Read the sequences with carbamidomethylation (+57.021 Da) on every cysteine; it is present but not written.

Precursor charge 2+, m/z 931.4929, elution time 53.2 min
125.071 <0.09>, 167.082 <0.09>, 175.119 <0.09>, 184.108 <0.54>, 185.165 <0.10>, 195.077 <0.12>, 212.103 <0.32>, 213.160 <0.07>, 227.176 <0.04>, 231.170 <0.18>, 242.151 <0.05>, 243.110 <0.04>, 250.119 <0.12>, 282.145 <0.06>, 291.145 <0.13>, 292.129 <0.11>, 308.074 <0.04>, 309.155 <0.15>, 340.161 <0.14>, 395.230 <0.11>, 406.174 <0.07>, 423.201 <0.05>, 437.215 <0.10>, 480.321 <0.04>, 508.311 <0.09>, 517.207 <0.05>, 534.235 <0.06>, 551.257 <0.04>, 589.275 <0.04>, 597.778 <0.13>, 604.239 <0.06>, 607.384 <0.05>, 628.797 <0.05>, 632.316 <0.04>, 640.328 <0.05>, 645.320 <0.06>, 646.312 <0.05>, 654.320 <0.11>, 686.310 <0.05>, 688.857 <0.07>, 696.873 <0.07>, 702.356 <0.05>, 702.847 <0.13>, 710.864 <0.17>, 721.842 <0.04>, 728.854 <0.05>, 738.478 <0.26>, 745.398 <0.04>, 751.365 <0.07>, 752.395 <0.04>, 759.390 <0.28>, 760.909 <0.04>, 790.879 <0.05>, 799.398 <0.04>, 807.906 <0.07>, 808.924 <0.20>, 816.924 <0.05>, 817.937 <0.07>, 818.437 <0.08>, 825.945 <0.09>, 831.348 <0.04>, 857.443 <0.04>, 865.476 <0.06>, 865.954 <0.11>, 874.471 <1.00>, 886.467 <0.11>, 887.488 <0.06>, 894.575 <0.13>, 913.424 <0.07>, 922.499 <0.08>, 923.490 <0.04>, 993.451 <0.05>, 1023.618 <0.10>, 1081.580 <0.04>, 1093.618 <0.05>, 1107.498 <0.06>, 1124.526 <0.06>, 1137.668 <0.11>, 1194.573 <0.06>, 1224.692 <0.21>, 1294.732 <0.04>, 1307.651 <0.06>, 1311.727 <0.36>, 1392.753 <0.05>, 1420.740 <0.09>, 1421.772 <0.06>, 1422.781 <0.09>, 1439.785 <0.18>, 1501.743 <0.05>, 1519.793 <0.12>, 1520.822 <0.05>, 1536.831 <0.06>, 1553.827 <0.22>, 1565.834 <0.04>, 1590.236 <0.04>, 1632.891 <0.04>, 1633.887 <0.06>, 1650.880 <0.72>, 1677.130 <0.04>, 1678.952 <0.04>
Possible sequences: {"NPPNQSSNERPPSLLVI": 0.99}
Modified residues: none
Theoretical neutral mass: 1860.9694 Da
Share of listed intensity explained: 56%
Taxon: Homo sapiens
Identified fragments: 231.170 is y2, 738.478 is y7, 894.575 is y8, 1023.618 is y9, 1137.668 is y10, 1224.692 is y11, 1311.727 is y12, 1439.785 is y13, 1553.827 is y14, 1650.880 is y15, 825.945 is y15++, 874.471 is y16++, 212.103 is b2, 309.155 is b3, 423.201 is b4, 551.257 is b5, 213.160 is y2-H2O, 1421.772 is y13-H2O, 195.077 is b2-NH3, 291.145 is b3-H2O, 292.129 is b3-NH3, 406.174 is b4-NH3, 534.235 is b5-NH3, 184.108 is a2, 227.176 is int. LL, 243.110 is int. NQ, 282.145 is int. PPS, 340.161 is int. PNQ, 395.230 is int. PPSL, 437.215 is int. PPNQ, 508.311 is int. PPSLL, 607.384 is int. PPSLLV, 1422.781 is y13-H2O isotope

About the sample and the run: Organism: Homo sapiens. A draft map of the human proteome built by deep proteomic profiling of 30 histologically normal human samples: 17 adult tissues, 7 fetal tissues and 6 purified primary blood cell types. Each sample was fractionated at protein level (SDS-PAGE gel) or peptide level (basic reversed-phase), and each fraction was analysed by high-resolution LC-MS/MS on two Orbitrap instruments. Conditions of this sample: clinical group: histologically normal; time: adult; material: monocytes; extract: basic reversed-phase peptide fractionation; method: basic reversed-phase fractionation, LTQ Orbitrap Elite; fraction: 27. Method used for fragmentation: HCD.